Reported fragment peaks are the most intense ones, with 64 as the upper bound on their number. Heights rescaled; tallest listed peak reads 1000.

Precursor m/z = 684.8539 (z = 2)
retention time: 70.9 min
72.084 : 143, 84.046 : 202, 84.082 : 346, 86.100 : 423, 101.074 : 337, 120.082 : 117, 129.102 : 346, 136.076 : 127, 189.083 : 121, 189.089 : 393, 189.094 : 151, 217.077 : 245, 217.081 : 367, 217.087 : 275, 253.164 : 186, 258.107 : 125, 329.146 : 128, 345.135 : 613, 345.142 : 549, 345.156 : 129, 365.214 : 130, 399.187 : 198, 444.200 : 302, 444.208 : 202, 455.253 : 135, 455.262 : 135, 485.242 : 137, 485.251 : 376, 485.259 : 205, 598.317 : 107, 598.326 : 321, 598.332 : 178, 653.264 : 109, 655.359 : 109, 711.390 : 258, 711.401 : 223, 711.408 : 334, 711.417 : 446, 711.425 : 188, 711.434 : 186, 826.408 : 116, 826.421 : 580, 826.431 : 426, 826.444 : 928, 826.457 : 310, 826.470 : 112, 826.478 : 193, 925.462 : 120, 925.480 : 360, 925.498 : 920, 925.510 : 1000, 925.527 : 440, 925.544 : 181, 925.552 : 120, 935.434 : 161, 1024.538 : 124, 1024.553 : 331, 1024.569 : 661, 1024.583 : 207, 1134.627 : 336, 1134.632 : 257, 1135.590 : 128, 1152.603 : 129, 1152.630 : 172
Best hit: SEQVVDLLRYF
Assignment confidence: 0.90
Chemical formula: C63H97N15O19; Share of listed intensity explained: 30%; Cleavages seen: 8 of 10; Protein: Proline and serine-rich protein 1 (PROSER1, Q86XN7); Position in protein: 35-45; Species: Homo sapiens; Precursor neutral mass: 1367.693 Da; Order not shown by the fragments: S1-E2, Y10-F11
Ions assigned:
y7: 925.510
y6: 826.444
b3: 345.142
y5: 711.417
a2: 189.089
y3: 485.251
b2: 217.081
y9-H2O: 1134.632
y8: 1024.583
b4: 444.208
y4: 598.332
y9: 1152.630
y2: 329.146
immonium Y: 136.076
immonium F: 120.082

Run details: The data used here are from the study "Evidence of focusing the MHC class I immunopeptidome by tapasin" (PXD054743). Derived from Homo sapiens. The sample: strain: LCL 721.220; material: B-lymphoblast cell line; genotype: HLA-B*44:02 with tapasin; extract: MHC class I immunoaffinity purified peptides, acid eluted; fraction: 2. These peptides were analyzed without prior protease digestion. Instrument used: TripleTOF 5600.